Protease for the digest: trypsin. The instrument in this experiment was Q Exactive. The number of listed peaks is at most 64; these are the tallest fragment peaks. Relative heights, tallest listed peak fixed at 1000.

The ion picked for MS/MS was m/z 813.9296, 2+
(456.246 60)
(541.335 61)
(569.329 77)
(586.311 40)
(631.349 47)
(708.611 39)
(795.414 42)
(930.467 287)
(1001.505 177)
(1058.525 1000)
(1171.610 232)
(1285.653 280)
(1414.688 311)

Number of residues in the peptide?
15 amino acid residues.

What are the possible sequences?
VLENLGADPSNIRTQ
Certainty: 0.99
Competing matches: n/a

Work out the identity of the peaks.
456.25 [b4]; 541.34 [a5]; 569.33 [b5]; 586.31 [y11^2+]; 631.35 [y5]; 930.47 [y8]; 1001.51 [y9]; 1058.53 [y10]; 1171.61 [y11]; 1285.65 [y12]; 1414.69 [y13]

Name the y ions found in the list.
y5, y8, y9, y10, y11, y12 and y13.